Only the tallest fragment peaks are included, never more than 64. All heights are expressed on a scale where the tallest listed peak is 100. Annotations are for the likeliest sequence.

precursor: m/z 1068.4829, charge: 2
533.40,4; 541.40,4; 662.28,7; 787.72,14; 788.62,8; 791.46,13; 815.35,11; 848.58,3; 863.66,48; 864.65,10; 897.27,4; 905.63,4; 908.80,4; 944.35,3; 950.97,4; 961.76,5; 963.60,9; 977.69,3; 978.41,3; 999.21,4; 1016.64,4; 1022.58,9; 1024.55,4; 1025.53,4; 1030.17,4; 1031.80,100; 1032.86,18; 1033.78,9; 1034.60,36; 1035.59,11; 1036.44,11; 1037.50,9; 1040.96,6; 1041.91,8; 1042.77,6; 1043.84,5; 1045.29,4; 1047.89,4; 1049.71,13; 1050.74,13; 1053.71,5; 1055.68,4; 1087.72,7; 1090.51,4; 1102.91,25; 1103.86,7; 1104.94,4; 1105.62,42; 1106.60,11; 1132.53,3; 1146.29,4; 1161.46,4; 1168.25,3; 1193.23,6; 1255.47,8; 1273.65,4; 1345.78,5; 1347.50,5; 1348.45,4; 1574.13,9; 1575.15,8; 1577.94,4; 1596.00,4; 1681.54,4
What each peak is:
541.40: y5
863.66: y9
1031.80: y11
1102.91: y12
533.40: b4
791.46: b6
848.58: b7
963.60: b8
1034.60: b9
1105.62: b10
1273.65: b12
1596.00: b16
1016.64: b9-H2O
1087.72: b10-H2O
1577.94: b16-H2O
864.65: y9+i
1032.86: y11+i
1035.59: b9+i
1103.86: y12+i
1106.60: b10+i
Top hit: (ac)-M(ox)DVEEEGDAAPAPGPAPAPTR, good
Chemical formula: C89H138N24O35S | Monoisotopic mass: 2134.9477 Da | Bonds covered: 8 of 20 | Measured neutral mass: 2134.951 Da | Order not shown by the fragments: M1-E4, P11-A12, P13-A16, P17-R21

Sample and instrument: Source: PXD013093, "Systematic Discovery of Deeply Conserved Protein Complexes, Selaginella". The sample under study is from Selaginella moellendorffii. Experimental condition: run type: fraction series; material: green tissue; extract: native protein extract, size exclusion chromatography; fraction: SEC fraction 23. Proteins were proteolysed with trypsin. The mass spectrometer was Orbitrap Fusion Lumos. The fragment scans are low resolution (about ±0.5 m/z).